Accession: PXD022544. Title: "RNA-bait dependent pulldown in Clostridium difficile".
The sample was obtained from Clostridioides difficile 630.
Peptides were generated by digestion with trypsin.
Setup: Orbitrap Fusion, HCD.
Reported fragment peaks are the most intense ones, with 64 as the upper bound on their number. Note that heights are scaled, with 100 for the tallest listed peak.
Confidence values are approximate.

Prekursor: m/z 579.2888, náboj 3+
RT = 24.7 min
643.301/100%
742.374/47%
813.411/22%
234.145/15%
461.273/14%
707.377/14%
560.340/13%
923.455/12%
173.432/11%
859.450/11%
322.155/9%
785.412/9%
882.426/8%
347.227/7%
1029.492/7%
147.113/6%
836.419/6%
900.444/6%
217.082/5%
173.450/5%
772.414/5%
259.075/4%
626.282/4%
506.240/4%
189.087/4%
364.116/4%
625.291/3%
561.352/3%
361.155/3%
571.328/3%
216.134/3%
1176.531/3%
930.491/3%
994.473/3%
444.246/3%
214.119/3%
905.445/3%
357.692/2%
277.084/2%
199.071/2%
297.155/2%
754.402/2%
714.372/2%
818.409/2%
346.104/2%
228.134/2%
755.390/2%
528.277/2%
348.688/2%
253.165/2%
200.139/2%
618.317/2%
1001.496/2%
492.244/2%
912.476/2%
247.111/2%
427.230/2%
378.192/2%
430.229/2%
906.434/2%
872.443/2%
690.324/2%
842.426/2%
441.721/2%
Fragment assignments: y1 = 147.11, y2 = 234.15, y3 = 347.23, y4 = 461.27, y5 = 560.34, y6 = 707.38, y7 = 836.42, y8 = 923.46, b3 = 427.23, b3²⁺ = 214.12, b4 = 528.28, b5 = 643.30, b5²⁺ = 322.16, b6 = 742.37, b7 = 813.41, b8 = 900.44, b9 = 1029.49, b10 = 1176.53, y2-H2O = 216.13, y4-NH3 = 444.25, y7-H2O = 818.41, y8-CH4SO = 859.45, y8-H2O = 905.45, y8-NH3 = 906.43, y9-CH4SO = 930.49, b5-H2O = 625.29, b5-NH3 = 626.28, b8-H2O = 882.43, b8-H2O²⁺ = 441.72, b9-H2O²⁺ = 506.24, a7 = 785.41, a8 = 872.44, a9 = 1001.50, int. DT-CO = 189.09, int. DT-H2O = 199.07, int. NL-CO = 200.14, int. DT = 217.08, int. NL = 228.13, int. M(+15.99)V = 247.11, int. EM(+15.99)-H2O = 259.08, int. EM(+15.99) = 277.08, int. SEM(+15.99)-H2O = 346.10, int. M(+15.99)VN = 361.16, int. SEM(+15.99) = 364.12
Top hit: (+42.01)-IRDTDVASEM(+15.99)VNLSK
Chance of being right: 90%
Not ruled out: nothing close
Modifications: acetylation on the N-terminus and oxidation on M10
Molecular formula: C71H122N20O28S
Precursor error: -0.7 ppm
Protein match: Flagellin (fliC, Q18CX7)
Protein positions: 249-263
Species: Clostridioides difficile
Precursor neutral mass: 1734.845 Da